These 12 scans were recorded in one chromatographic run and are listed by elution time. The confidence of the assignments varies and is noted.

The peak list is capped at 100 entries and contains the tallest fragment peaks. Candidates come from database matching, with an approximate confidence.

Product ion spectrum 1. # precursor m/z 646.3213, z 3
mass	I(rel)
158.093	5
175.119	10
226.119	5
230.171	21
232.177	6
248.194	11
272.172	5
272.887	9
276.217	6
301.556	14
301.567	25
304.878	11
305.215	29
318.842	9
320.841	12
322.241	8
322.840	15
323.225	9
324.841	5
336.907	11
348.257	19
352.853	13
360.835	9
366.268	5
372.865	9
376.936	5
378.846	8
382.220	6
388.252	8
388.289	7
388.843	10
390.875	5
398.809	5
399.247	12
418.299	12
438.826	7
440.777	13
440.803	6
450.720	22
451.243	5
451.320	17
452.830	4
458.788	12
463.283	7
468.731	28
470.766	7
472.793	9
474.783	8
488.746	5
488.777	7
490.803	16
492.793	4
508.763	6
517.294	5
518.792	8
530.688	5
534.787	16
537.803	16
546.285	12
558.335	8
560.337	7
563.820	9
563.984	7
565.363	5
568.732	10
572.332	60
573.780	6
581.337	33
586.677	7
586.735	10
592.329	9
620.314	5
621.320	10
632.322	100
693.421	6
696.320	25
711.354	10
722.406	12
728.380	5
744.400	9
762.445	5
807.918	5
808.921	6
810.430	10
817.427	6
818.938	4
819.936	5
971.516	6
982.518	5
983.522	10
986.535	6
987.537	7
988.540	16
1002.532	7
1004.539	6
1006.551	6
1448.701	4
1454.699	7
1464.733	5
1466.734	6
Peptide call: (+304.21)-M(+15.99)EDPQRS(+79.97)QNK(+304.21) (prob. 90%)
Formula: C64[13C]14H132N19[15N]4O29PS
Monoisotopic mass: 1935.9371 Da
Error: +2.6 ppm
Bond coverage: 5 of 9
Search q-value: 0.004
Species: Mus musculus
Fragment annotation: 451.32 y1 | 565.36 y2 | 693.42 y3 | 508.76 y5(2+) | 621.32 y7(2+) | 696.32 b3 | 762.45 y4-H3PO4 | 572.33 y7-H3PO4(2+) | 517.29 b2-CH4SO | 632.32 b3-CH4SO | 573.78 b7-H3PO4(2+) | 305.22 tag ion

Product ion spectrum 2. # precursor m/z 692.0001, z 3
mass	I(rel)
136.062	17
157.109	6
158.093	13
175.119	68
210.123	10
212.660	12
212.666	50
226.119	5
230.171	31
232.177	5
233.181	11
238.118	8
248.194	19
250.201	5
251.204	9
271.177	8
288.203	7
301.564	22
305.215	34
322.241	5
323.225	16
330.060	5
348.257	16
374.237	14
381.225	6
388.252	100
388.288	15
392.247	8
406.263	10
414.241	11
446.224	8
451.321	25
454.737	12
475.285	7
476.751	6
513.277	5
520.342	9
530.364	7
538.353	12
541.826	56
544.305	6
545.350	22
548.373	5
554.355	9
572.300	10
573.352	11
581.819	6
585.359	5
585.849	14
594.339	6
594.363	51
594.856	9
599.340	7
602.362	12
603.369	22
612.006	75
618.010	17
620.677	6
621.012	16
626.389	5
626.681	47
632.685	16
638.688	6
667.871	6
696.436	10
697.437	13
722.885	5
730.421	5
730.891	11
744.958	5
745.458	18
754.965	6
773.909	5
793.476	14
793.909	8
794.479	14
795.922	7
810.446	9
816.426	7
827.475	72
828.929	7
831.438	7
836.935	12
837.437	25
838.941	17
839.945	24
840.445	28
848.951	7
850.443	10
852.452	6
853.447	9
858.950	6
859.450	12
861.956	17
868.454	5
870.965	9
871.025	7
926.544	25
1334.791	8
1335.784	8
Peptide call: (+304.21)-ST(+79.97)S(+79.97)HDRVPQSVQIR (prob. 75%); alternatively (+304.21)-S(+79.97)TS(+79.97)HDRVPQSVQIR (prob. 25%)
Species: Mus musculus
Fragment annotation (first sequence): 175.12 y1 | 288.20 y2 | 602.36 y5 | 730.42 y6 | 827.48 y7 | 414.24 y7(2+) | 926.54 y8 | 541.83 y9(2+) | 599.34 y10(2+) | 667.87 y11(2+) | 392.25 b1 | 157.11 y1-H2O | 158.09 y1-NH3 | 271.18 y2-NH3 | 810.45 y7-NH3 | 475.29 b2-H3PO4 | 305.22 tag ion

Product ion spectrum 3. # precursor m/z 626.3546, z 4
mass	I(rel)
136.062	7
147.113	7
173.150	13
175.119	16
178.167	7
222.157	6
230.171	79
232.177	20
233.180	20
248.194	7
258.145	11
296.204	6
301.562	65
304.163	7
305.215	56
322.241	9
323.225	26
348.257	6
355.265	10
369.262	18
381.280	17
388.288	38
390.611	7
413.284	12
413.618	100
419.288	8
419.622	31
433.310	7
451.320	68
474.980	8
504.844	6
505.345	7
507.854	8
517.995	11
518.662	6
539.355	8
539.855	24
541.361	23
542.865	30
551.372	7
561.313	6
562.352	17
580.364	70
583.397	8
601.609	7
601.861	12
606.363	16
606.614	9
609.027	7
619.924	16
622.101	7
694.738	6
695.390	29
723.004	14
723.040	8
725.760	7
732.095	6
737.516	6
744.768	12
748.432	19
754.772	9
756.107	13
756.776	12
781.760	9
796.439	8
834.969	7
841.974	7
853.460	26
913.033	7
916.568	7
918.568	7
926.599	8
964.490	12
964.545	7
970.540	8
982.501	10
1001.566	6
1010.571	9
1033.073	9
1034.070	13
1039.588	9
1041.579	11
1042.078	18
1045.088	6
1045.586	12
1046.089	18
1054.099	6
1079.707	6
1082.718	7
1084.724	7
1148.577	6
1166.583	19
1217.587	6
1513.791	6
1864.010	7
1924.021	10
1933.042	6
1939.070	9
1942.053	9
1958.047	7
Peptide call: (+304.21)-K(+304.21)K(+304.21)S(+79.97)PSEGTDEK(+304.21) (prob. 99%)
Formula: C81[13C]28H185N18[15N]8O36P
Monoisotopic mass: 2501.3885 Da
Error: +0.3 ppm
Bond coverage: 9 of 10
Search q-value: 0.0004
Species: Mus musculus
Fragment annotation: 451.32 y1 | 580.36 y2 | 695.39 y3 | 796.44 y4 | 853.46 y5 | 982.50 y6 | 1166.58 y8 | 737.52 b1 | 369.26 b1(2+) | 390.61 b2(3+) | 433.31 y1-H2O | 562.35 y2-H2O | 964.49 y6-H2O | 1148.58 y8-H2O | 619.92 b3-H3PO4(2+) | 913.03 b9-H3PO4(2+) | 601.86 prec-H3PO4(4+) | 622.10 prec-NH3(4+) | 305.22 tag ion

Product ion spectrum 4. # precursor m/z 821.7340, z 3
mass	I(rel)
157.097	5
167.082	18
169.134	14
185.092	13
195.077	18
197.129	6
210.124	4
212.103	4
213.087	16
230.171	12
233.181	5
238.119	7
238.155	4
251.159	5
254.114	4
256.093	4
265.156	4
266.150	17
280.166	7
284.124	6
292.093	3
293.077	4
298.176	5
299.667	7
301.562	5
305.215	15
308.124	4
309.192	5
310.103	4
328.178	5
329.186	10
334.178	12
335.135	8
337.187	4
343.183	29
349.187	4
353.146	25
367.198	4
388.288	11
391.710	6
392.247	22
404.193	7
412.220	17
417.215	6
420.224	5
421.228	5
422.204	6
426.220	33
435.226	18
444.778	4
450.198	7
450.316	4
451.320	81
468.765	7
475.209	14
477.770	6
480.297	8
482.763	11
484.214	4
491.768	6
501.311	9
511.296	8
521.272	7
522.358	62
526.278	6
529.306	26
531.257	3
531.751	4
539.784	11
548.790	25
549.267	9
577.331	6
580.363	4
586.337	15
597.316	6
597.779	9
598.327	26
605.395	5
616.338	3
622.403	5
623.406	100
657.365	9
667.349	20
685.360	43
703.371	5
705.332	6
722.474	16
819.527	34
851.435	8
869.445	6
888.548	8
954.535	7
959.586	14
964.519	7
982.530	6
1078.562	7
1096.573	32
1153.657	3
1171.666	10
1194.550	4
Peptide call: (+304.21)-SHSS(+79.97)PSLNPDAS(+79.97)PVTAK(+304.21) (prob. 75%); alternatively (+304.21)-SHS(+79.97)SPSLNPDAS(+79.97)PVTAK(+304.21) (prob. 20%)
Species: Mus musculus
Fragment annotation (first sequence): 451.32 y1 | 522.36 y2 | 623.41 y3 | 722.47 y4 | 819.53 y5 | 392.25 b1 | 529.31 b2 | 265.16 b2(2+) | 616.34 b3 | 484.21 b6(2+) | 1194.55 b8 | 597.78 b8(2+) | 605.40 y3-H2O | 888.55 y6-H3PO4 | 444.78 y6-H3PO4(2+) | 959.59 y7-H3PO4 | 480.30 y7-H3PO4(2+) | 1171.67 y9-H3PO4 | 586.34 y9-H3PO4(2+) | 511.30 b2-H2O | 598.33 b3-H2O | 299.67 b3-H2O(2+) | 685.36 b4-H3PO4 | 343.18 b4-H3PO4(2+) | 391.71 b5-H3PO4(2+) | 869.45 b6-H3PO4 | 435.23 b6-H3PO4(2+) | 475.21 b6-H2O(2+) | 982.53 b7-H3PO4 | 491.77 b7-H3PO4(2+) | 531.75 b7-H2O(2+) | 1096.57 b8-H3PO4 | 548.79 b8-H3PO4(2+) | 597.32 b9-H3PO4(2+) | 501.31 a2 | 157.10 int(PS-CO) | 167.08 int(PS-H2O) | 169.13 int(PV-CO) | 185.09 int(PS) | 197.13 int(PV) | 212.10 int(NP) | 213.09 int(PD) | 280.17 int(PSL-H2O) | 284.12 int(PDA) | 298.18 int(PSL) | 412.22 int(PSLN) | 305.22 tag ion

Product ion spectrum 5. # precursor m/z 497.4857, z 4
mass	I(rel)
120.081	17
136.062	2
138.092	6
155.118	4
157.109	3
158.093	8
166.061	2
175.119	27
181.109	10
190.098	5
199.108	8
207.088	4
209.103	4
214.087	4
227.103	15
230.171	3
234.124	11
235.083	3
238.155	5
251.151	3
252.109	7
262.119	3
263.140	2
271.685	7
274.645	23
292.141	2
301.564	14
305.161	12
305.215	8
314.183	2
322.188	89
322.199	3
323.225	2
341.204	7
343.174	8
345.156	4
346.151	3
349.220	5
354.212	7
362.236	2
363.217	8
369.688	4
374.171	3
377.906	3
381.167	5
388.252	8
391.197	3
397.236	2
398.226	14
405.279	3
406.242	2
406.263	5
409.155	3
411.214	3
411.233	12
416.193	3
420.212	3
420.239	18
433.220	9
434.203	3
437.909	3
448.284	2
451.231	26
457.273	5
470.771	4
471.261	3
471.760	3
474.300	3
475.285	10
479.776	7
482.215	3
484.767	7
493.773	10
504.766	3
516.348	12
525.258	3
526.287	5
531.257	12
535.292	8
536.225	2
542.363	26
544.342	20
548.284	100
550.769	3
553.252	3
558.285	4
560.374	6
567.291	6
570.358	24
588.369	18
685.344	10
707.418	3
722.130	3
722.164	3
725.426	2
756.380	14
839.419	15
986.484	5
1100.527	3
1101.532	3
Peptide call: (+304.21)-TS(+79.97)IHNFM(+15.99)AHPEFR (prob. 90%); alternatively (+304.21)-T(+79.97)SIHNFM(+15.99)AHPEFR (prob. 10%)
Formula: C79[13C]7H129N22[15N]2O26PS
Monoisotopic mass: 1985.9144 Da
Error: -0.3 ppm
Bond coverage: 7 of 12
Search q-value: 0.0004
Species: Mus musculus
Fragment annotation (first sequence): 175.12 y1 | 322.19 y2 | 451.23 y3 | 548.28 y4 | 274.65 y4(2+) | 685.34 y5 | 343.17 y5(2+) | 756.38 y6 | 406.26 b1 | 157.11 y1-H2O | 158.09 y1-NH3 | 305.16 y2-NH3 | 433.22 y3-H2O | 434.20 y3-NH3 | 531.26 y4-NH3 | 369.69 y6-H2O(2+) | 839.42 y7-CH4SO | 986.48 y8-CH4SO | 1100.53 y9-CH4SO | 475.29 b2-H3PO4 | 588.37 b3-H3PO4 | 725.43 b4-H3PO4 | 363.22 b4-H3PO4(2+) | 420.24 b5-H3PO4(2+) | 493.77 b6-H3PO4(2+) | 567.29 b7-H3PO4(2+) | 181.11 int(AH-CO) | 199.11 int(PE-CO) | 209.10 int(AH) | 227.10 int(PE) | 234.12 int(NF-CO) | 251.15 int(IH) | 252.11 int(HN) | 262.12 int(NF) | 374.17 int(PEF) | 409.16 int(NFM(+15.99)) | 120.08 imm F | 305.22 tag ion | 1101.53 y9-CH4SO iso1

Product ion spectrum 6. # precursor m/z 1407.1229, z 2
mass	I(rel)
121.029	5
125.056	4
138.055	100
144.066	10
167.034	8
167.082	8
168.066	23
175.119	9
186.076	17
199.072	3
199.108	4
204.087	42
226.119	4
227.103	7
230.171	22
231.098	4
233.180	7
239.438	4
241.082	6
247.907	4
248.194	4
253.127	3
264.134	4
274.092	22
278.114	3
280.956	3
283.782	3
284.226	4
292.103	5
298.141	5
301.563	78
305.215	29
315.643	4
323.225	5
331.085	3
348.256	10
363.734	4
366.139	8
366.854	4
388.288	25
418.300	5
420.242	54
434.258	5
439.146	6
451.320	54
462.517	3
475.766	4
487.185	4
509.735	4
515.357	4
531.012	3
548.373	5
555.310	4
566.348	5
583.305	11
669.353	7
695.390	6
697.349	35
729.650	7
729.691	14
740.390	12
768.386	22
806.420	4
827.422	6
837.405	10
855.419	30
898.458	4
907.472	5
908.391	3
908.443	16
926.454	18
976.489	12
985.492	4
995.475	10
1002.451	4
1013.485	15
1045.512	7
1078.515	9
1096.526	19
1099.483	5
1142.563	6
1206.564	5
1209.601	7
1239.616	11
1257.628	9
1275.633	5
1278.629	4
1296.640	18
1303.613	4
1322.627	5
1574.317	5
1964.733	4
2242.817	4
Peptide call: (+304.21)-DYNASASTIS(+79.97)PPSS(+79.97)M(+15.99)EEDK(+304.21) (prob. 30%); alternatively (+304.21)-DYNASASTIS(+79.97)PPS(+79.97)SM(+15.99)EEDK(+304.21) (prob. 20%); alternatively (+304.21)-DYNASAST(+79.97)ISPPSS(+79.97)M(+15.99)EEDK(+304.21) (prob. 15%); alternatively (+304.21)-DYNASAST(+79.97)ISPPS(+79.97)SM(+15.99)EEDK(+304.21) (prob. 10%)
Species: Mus musculus
Fragment annotation (first sequence): 451.32 y1 | 566.35 y2 | 695.39 y3 | 420.24 b1 | 583.31 b2 | 697.35 b3 | 768.39 b4 | 855.42 b5 | 926.45 b6 | 1013.49 b7 | 806.42 y4-H2O | 907.47 y5-CH4SO | 837.41 b5-H2O | 908.44 b6-H2O | 995.48 b7-H2O | 1096.53 b8-H2O | 1209.60 b9-H2O | 1296.64 b10-H3PO4 | 555.31 a2 | 669.35 a3 | 740.39 a4 | 827.42 a5 | 898.46 a6 | 985.49 a7 | 305.22 tag ion

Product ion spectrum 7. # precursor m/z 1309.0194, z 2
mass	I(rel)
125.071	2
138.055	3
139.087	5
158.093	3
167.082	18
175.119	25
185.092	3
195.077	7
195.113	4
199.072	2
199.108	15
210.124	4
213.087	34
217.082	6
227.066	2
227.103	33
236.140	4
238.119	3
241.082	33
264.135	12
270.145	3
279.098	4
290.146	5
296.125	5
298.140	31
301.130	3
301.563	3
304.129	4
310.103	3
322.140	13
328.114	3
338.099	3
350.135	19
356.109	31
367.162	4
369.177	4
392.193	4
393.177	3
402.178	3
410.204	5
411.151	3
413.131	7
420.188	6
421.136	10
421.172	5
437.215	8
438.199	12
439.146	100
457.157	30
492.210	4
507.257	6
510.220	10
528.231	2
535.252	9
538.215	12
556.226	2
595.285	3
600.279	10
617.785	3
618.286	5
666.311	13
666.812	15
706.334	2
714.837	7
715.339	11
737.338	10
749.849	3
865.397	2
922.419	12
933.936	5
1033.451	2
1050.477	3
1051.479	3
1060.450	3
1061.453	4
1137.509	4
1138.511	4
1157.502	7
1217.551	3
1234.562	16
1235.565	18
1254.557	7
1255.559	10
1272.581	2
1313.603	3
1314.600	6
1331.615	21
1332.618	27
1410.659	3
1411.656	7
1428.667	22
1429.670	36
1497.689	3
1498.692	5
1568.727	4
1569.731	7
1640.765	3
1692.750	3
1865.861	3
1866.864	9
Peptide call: (+42.01)-S(+79.97)EDTVPEAAS(+79.97)PPPSQGQHYFDR (prob. 85%); alternatively (+42.01)-SEDT(+79.97)VPEAAS(+79.97)PPPSQGQHYFDR (prob. 10%)
Formula: C106H155N29O45P2
Monoisotopic mass: 2616.0207 Da
Error: +1.4 ppm
Bond coverage: 12 of 21
Species: Mus musculus
Fragment annotation (first sequence): 175.12 y1 | 290.15 y2 | 437.22 y3 | 600.28 y4 | 737.34 y5 | 865.40 y6 | 922.42 y7 | 1050.48 y8 | 1137.51 y9 | 1234.56 y10 | 1331.62 y11 | 666.31 y11(2+) | 1428.67 y12 | 714.84 y12(2+) | 158.09 y1-NH3 | 420.19 y3-NH3 | 1033.45 y8-NH3 | 1313.60 y11-H2O | 1314.60 y11-NH3 | 1410.66 y12-H2O | 1497.69 y13-H3PO4 | 1568.73 y14-H3PO4 | 1865.86 y17-H3PO4 | 241.08 b2-H3PO4 | 356.11 b3-H3PO4 | 457.16 b4-H3PO4 | 556.23 b5-H3PO4 | 298.14 int(PEA) | 369.18 int(PEAA) | 410.20 int(PPSQ) | 507.26 int(PPPSQ) | 595.29 int(PPSQGQ) | 666.81 y11(2+) iso1 | 715.34 y12(2+) iso1 | 1051.48 y8 iso1 | 1138.51 y9 iso1 | 1235.57 y10 iso1 | 1332.62 y11 iso1 | 1429.67 y12 iso1 | 1498.69 y13-H3PO4 iso1 | 1569.73 y14-H3PO4 iso1

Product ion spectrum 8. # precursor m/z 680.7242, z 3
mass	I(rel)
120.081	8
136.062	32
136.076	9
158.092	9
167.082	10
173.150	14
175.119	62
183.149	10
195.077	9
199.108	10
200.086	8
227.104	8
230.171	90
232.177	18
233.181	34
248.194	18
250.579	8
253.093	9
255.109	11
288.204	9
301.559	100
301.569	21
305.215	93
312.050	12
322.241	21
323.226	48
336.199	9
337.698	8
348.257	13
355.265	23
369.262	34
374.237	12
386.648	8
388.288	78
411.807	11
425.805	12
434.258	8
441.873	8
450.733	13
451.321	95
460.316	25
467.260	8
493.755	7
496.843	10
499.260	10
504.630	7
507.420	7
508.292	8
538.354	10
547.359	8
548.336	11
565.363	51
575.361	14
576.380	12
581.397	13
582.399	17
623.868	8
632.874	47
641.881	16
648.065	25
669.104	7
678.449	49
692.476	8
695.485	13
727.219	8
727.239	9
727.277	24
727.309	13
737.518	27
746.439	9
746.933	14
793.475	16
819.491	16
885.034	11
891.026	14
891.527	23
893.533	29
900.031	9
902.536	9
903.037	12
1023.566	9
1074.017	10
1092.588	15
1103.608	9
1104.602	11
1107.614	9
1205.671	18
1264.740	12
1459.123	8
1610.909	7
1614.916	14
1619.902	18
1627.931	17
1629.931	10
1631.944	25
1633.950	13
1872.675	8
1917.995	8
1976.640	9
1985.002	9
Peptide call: (+304.21)-K(+304.21)IS(+79.97)TEDINK(+304.21) (prob. 99%)
Formula: C68[13C]21H154N15[15N]6O29P
Monoisotopic mass: 2039.1486 Da
Error: +1.1 ppm
Bond coverage: 7 of 8
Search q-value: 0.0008
Species: Mus musculus
Fragment annotation: 451.32 y1 | 565.36 y2 | 678.45 y3 | 793.48 y4 | 1023.57 y6 | 737.52 b1 | 369.26 b1(2+) | 425.81 b2(2+) | 548.34 y2-NH3 | 1092.59 y7-H3PO4 | 1205.67 y8-H3PO4 | 460.32 b3-H3PO4(2+) | 575.36 b5-H3PO4(2+) | 1264.74 b6-H3PO4 | 632.87 b6-H3PO4(2+) | 746.44 b8-H3PO4(2+) | 648.07 prec-H3PO4(3+) | 305.22 tag ion

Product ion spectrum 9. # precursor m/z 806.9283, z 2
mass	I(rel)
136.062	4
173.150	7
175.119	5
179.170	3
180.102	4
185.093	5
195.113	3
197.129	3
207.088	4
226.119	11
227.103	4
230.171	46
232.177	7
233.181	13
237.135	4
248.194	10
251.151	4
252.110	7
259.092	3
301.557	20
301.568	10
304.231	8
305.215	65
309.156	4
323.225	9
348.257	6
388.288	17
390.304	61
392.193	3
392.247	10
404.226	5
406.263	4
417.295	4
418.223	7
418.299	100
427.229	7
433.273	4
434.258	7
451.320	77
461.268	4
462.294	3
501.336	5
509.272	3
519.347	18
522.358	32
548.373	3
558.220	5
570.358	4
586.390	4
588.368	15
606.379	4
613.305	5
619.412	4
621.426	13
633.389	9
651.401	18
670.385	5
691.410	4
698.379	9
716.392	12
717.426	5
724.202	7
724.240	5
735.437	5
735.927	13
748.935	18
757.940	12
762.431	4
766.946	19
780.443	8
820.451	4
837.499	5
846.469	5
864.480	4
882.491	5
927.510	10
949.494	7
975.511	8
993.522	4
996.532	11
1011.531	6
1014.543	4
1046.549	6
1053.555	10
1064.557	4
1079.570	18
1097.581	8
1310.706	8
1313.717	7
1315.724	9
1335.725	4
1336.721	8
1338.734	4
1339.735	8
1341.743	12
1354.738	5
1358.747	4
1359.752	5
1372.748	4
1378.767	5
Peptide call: (+304.21)-ITS(+79.97)FEEAK(+304.21) (prob. 98%)
Formula: C57[13C]14H116N11[15N]4O24P
Monoisotopic mass: 1611.8406 Da
Error: +0.9 ppm
Bond coverage: 7 of 7
Species: Mus musculus
Fragment annotation: 451.32 y1 | 522.36 y2 | 651.40 y3 | 780.44 y4 | 927.51 y5 | 418.30 b1 | 519.35 b2 | 633.39 y3-H2O | 762.43 y4-H2O | 996.53 y6-H3PO4 | 1097.58 y7-H3PO4 | 501.34 b2-H2O | 588.37 b3-H3PO4 | 735.44 b4-H3PO4 | 864.48 b5-H3PO4 | 993.52 b6-H3PO4 | 1064.56 b7-H3PO4 | 390.30 a1 | 757.94 prec-H3PO4(2+) | 305.22 tag ion

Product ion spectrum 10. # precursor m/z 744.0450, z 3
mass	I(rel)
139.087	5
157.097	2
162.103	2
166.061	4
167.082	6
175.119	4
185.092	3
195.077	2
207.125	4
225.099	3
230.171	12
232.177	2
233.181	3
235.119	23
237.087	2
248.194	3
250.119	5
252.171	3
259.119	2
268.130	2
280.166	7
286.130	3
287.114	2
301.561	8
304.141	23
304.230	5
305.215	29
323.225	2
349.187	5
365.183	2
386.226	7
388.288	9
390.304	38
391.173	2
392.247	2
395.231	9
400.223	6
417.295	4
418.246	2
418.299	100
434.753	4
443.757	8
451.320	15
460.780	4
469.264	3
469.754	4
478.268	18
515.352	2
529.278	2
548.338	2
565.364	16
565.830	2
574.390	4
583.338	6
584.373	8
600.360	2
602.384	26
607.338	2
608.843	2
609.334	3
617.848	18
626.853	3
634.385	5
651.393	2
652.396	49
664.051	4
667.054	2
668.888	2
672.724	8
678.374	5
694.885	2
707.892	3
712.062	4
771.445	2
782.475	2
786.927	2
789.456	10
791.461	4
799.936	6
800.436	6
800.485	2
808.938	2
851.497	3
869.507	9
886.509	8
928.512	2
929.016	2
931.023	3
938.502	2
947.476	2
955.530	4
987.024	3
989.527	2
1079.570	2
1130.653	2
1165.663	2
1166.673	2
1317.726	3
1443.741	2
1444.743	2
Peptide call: (+304.21)-LPSPTS(+79.97)PLS(+79.97)PHSNK(+304.21) (prob. 85%); alternatively (+304.21)-LPSPT(+79.97)SPLS(+79.97)PHSNK(+304.21) (prob. 10%)
Formula: C80[13C]14H156N20[15N]4O33P2
Monoisotopic mass: 2229.1093 Da
Error: +1.7 ppm
Bond coverage: 9 of 13
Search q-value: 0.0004
Species: Mus musculus
Fragment annotation (first sequence): 451.32 y1 | 565.36 y2 | 652.40 y3 | 789.46 y4 | 395.23 y4(2+) | 886.51 y5 | 443.76 y5(2+) | 418.30 b1 | 515.35 b2 | 602.38 b3 | 800.49 b5 | 548.34 y2-NH3 | 634.39 y3-H2O | 771.45 y4-H2O | 386.23 y4-H2O(2+) | 434.75 y5-H2O(2+) | 955.53 y6-H3PO4 | 478.27 y6-H3PO4(2+) | 1165.66 y8-H3PO4 | 583.34 y8-H3PO4(2+) | 584.37 b3-H2O | 782.48 b5-H2O | 869.51 b6-H3PO4 | 390.30 a1 | 574.39 a3 | 157.10 int(PS-CO) | 167.08 int(PS-H2O) | 185.09 int(PS) | 207.13 int(PH-CO) | 225.10 int(HS) | 235.12 int(PH) | 305.22 tag ion | 1166.67 y8-H3PO4 iso1

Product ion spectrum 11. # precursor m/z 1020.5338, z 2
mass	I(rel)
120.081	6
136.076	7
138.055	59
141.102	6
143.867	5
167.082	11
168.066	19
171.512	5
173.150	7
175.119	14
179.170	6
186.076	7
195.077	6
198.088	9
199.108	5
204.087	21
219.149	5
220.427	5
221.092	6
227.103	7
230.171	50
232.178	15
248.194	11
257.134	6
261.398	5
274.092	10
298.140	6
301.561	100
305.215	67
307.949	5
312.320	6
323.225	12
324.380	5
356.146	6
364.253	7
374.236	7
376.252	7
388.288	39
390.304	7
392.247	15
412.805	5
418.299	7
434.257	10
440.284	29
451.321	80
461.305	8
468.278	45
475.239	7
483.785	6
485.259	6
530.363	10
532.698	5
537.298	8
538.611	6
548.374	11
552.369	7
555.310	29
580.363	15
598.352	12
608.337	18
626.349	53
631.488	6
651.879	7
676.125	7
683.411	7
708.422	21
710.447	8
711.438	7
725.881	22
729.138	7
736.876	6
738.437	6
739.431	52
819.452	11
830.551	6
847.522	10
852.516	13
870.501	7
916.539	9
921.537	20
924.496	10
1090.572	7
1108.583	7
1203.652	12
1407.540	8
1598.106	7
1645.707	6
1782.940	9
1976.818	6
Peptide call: (+304.21)-YSALLS(+79.97)PSEQEK(+304.21) (prob. 98%)
Formula: C75[13C]14H145N16[15N]4O31P
Monoisotopic mass: 2039.0473 Da
Error: +2.8 ppm
Bond coverage: 9 of 11
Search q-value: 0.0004
Species: Mus musculus
Fragment annotation: 451.32 y1 | 580.36 y2 | 708.42 y3 | 924.50 y5 | 468.28 b1 | 555.31 b2 | 626.35 b3 | 739.43 b4 | 852.52 b5 | 819.45 y4-H2O | 1090.57 y7-H3PO4 | 1203.65 y8-H3PO4 | 537.30 b2-H2O | 608.34 b3-H2O | 921.54 b6-H3PO4 | 440.28 a1 | 598.35 a3 | 711.44 a4 | 136.08 imm Y | 305.22 tag ion

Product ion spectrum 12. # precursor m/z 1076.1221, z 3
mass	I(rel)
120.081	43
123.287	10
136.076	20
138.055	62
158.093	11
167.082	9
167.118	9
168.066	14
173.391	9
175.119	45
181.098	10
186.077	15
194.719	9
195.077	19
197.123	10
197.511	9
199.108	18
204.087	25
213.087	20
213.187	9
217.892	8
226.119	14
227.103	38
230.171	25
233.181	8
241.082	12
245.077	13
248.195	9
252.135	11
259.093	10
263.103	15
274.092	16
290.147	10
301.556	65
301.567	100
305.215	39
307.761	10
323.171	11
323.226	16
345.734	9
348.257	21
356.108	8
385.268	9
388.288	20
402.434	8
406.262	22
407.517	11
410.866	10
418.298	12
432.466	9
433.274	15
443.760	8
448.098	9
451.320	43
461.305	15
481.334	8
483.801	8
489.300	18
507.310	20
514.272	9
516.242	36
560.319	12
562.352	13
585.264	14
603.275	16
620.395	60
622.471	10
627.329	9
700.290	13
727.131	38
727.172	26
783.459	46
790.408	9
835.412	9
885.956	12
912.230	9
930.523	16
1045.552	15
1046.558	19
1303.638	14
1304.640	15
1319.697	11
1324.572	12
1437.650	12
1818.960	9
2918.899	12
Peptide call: (+304.21)-TTLYFDEEPELEM(+15.99)ES(+79.97)LTDS(+79.97)PEDR (prob. 50%); alternatively (+304.21)-TTLYFDEEPELEM(+15.99)ESLT(+79.97)DS(+79.97)PEDR (prob. 35%)
Species: Mus musculus
Fragment annotation (first sequence): 175.12 y1 | 290.15 y2 | 516.24 y4 | 406.26 b1 | 507.31 b2 | 620.40 b3 | 783.46 b4 | 930.52 b5 | 1045.55 b6 | 1303.64 b8 | 158.09 y1-NH3 | 585.26 y5-H3PO4 | 700.29 y6-H3PO4 | 489.30 b2-H2O | 120.08 imm F | 136.08 imm Y | 305.22 tag ion | 1304.64 b8 iso1

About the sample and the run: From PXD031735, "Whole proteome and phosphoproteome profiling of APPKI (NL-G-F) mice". The material is from Mus musculus. The sample: material: brain. Proteolysis was carried out with trypsin. Spectra were acquired by HCD fragmentation; the instrument was Q Exactive HF.